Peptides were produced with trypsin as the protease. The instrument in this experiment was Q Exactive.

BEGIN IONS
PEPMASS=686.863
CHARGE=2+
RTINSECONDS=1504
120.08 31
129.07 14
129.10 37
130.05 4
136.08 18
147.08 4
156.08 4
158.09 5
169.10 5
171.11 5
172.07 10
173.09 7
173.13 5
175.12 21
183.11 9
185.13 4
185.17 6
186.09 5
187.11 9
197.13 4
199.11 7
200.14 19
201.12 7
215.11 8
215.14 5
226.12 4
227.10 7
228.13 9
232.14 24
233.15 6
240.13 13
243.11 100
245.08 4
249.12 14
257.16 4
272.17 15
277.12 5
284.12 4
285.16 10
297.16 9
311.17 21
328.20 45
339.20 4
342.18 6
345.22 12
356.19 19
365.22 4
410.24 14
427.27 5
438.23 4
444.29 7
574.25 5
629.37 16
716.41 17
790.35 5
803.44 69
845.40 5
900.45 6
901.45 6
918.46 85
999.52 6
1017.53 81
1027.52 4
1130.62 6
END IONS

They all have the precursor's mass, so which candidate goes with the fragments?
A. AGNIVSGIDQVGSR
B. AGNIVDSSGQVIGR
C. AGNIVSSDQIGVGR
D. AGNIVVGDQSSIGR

B, peptide AGNIVDSSGQVIGR. Matched ions (b and y): 7 for A, 13 for B, 9 for C and 9 for D.

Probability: 99%
Marked peaks: 129.07 (b2); 158.09 (y1-17); 171.11 (int IG); 172.07 (int GN); 175.12 (y1); 200.14 (int NI-28); 215.11 (a3); 228.13 (int NI); 232.14 (y2); 243.11 (b3); 285.16 (int GNI); 328.20 (y3-17); 345.22 (y3); 356.19 (b4); 427.27 (y4-17); 438.23 (b5-17); 444.29 (y4); 629.37 (y6); 716.41 (y7); 803.44 (y8); 900.45 (y9-18); 901.45 (y9-18 13C); 918.46 (y9); 999.52 (y10-18); 1017.53 (y10); 1130.62 (y11)